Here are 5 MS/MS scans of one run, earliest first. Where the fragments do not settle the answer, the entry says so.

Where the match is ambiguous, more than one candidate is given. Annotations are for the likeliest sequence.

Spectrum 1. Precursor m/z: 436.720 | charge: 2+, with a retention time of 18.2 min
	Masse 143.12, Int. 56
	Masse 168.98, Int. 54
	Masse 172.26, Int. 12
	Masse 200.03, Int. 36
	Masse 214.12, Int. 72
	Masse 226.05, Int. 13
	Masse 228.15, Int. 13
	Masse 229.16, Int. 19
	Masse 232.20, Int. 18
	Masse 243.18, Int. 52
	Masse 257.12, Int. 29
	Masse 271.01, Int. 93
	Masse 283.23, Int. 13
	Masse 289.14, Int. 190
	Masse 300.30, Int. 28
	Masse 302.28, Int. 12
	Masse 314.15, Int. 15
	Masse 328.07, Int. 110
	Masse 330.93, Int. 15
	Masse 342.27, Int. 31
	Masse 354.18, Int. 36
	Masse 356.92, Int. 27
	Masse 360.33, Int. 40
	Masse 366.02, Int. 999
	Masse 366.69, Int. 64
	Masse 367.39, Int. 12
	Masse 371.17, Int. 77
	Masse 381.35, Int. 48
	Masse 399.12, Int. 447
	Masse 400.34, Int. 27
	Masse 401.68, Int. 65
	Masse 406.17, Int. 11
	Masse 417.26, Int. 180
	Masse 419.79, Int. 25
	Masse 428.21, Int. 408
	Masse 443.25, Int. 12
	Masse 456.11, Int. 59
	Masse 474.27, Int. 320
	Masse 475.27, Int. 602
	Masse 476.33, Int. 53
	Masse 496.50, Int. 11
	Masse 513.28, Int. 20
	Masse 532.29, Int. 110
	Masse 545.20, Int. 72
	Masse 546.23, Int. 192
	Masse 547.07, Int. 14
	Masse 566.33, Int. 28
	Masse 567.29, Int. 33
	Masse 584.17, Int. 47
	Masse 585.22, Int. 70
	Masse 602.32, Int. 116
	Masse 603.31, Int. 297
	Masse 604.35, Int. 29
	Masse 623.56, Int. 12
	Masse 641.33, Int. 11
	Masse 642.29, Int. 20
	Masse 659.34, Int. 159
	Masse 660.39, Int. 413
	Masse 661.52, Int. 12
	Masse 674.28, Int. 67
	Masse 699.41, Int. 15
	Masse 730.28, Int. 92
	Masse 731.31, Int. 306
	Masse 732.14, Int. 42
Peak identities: 143.12 b2; 243.18 a4; 271.01 b4; 289.14 y3; 328.07 b5; 360.33 y4; 366.02 y10^2; 371.17 a6; 399.12 b6 or y5-18; 417.26 y5; 474.27 y6; 513.28 b8; 545.20 y7; 566.33 b9-18; 585.22 y8-17; 602.32 y8; 659.34 y9; 730.28 y10
Peptide: AAAGGAGGAGGR
Est. probability: 0.99
Alternative assignments: none
Chemical formula: C33H57N15O13; From protein: Major ampullate spidroin 3C variant 1 (MaSp3C1, A0A8X6USJ2)

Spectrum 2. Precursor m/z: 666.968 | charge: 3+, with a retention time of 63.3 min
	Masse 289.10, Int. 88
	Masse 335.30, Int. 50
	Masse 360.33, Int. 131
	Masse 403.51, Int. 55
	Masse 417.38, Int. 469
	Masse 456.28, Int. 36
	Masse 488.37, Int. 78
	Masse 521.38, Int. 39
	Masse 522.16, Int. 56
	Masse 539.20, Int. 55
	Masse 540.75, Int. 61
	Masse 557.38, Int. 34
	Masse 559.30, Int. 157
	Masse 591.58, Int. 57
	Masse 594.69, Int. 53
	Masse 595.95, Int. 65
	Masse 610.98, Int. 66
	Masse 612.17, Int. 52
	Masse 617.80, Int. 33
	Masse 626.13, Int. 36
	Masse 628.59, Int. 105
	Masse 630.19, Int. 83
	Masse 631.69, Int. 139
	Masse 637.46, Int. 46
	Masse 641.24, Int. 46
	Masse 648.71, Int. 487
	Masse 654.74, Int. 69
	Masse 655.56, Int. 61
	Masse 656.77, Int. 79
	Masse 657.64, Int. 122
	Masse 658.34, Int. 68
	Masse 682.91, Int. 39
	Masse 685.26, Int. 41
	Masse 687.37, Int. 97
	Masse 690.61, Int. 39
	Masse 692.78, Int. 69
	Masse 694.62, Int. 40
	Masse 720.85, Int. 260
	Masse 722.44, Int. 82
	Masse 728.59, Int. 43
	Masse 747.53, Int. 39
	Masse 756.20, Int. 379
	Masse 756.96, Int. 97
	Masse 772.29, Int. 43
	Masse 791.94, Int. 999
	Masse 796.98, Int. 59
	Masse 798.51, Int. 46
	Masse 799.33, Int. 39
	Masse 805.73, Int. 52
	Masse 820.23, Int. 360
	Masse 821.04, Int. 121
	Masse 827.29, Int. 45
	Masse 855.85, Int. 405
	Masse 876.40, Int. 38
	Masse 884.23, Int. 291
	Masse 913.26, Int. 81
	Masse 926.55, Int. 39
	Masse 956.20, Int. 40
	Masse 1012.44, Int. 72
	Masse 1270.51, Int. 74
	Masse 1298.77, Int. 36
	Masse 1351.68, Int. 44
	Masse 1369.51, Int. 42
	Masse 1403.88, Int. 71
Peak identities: 289.10 y3; 360.33 y4; 417.38 y5; 488.37 y6; 559.30 y7; 630.19 y8; 685.26 b16^2; 720.85 b17^2; 756.20 b18^2; 772.29 y10; 791.94 b19^2; 820.23 b20^2; 855.85 b21^2; 884.23 b9 or b22^2; 913.26 b23^2; 1012.44 b11; 1369.51 b16
Peptide: GYGP(+15.99)GYSGEGASGAAAAAAGAGGR
Est. probability: 0.35
Alternative assignments: none

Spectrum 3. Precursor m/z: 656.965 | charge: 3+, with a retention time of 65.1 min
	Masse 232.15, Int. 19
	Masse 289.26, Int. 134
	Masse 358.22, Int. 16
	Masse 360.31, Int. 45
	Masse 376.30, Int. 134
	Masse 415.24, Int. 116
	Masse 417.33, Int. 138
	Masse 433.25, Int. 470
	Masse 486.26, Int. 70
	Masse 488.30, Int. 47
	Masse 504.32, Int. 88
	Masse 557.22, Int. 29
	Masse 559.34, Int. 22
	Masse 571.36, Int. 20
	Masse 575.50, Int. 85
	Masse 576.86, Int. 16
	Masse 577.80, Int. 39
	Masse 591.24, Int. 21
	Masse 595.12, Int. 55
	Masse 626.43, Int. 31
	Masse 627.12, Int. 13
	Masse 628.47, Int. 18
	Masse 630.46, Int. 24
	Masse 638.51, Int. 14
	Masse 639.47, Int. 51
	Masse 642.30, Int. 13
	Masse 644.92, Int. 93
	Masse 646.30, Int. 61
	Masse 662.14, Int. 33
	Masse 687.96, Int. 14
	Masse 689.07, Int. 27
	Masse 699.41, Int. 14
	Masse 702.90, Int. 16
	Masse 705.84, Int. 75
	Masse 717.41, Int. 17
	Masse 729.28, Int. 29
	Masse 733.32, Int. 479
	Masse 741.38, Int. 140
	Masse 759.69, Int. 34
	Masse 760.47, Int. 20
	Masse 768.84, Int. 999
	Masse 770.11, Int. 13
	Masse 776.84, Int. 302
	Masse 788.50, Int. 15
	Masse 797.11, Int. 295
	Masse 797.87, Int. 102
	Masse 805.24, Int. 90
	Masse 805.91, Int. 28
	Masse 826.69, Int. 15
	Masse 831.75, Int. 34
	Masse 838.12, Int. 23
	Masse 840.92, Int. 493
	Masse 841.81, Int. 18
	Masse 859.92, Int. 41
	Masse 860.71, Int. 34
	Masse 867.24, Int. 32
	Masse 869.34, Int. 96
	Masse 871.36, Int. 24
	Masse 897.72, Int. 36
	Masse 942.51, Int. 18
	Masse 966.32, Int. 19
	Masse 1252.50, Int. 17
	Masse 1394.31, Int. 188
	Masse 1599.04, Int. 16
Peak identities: no assignments
Peptide: no confident match

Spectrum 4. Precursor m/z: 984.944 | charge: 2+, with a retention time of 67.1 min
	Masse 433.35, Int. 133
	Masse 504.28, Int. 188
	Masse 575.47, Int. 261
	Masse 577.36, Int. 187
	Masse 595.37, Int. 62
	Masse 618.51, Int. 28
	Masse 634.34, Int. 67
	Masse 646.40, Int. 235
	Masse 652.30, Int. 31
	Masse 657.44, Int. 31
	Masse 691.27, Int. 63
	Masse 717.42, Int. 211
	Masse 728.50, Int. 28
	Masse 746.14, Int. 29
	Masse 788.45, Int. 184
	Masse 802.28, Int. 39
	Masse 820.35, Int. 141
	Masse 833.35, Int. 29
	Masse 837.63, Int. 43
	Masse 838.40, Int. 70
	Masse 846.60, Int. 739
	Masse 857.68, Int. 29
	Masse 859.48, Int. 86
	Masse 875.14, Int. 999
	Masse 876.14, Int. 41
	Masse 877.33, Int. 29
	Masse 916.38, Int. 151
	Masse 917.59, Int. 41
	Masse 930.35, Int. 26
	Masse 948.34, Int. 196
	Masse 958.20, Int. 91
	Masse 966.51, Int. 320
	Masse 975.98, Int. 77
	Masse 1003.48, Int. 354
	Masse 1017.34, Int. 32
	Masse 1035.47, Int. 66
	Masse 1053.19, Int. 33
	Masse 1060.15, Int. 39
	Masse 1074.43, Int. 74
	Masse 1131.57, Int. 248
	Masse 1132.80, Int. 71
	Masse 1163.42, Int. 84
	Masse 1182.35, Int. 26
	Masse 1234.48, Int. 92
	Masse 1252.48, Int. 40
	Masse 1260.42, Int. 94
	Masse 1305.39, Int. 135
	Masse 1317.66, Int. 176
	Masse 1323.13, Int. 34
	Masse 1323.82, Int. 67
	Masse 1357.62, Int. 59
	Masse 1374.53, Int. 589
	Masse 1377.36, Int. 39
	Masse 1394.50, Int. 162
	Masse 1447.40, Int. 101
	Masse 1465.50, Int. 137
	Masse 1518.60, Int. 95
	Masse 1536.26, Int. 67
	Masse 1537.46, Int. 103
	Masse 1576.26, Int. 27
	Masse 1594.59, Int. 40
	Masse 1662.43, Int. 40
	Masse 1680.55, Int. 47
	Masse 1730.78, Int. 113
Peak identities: no assignments
Peptide: not identified

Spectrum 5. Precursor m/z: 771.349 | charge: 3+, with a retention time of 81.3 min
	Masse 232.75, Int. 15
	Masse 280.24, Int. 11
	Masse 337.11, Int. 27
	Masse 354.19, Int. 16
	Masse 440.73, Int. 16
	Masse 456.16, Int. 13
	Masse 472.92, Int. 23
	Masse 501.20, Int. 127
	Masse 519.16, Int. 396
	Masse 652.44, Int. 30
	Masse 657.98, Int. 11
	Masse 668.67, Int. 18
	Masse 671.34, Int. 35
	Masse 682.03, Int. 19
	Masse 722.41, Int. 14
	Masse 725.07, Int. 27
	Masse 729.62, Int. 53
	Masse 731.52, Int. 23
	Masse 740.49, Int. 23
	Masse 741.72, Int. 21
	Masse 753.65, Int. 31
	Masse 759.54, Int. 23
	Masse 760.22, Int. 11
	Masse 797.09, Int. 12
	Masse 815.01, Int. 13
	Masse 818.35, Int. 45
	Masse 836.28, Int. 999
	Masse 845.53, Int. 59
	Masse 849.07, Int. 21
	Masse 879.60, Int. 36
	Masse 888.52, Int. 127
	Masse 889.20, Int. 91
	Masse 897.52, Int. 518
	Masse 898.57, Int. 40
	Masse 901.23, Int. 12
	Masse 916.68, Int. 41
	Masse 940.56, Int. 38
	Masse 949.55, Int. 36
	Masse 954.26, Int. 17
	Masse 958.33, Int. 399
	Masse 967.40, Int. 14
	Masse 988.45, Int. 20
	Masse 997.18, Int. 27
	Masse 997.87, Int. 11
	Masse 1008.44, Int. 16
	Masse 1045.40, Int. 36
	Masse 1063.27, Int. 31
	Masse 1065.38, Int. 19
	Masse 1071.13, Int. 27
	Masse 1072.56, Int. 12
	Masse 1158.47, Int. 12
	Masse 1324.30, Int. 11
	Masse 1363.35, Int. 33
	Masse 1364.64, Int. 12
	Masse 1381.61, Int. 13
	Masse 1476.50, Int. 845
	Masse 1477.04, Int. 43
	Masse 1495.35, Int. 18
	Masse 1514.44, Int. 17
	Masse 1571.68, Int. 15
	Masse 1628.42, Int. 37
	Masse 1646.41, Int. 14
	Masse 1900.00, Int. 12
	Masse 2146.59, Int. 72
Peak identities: 337.11 y4; 501.20 b6-18; 519.16 b6; 652.44 y9; 729.62 b18-18^2; 818.35 y11-18; 836.28 y11; 897.52 y23^2; 916.68 b23^2; 949.55 y12; 1063.27 y13; 1381.61 y17; 1476.50 b18
Peptide: GGGFSIPSGGGGGGGFNIPSGGGSGGGGF
Est. probability: 0.90
Alternative assignments: none
Chemical formula: C99H142N30O35; From protein: Uncharacterized protein (NPIL_72661, A0A8X6MMH5)

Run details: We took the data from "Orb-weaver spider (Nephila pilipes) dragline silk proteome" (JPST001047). The material is from Nephila pilipes. Sample details: material: dragline silk. The protein sample was treated with trypsin for digestion. Data acquired on LTQ Orbitrap. The fragment scans are low resolution (about ±0.5 m/z).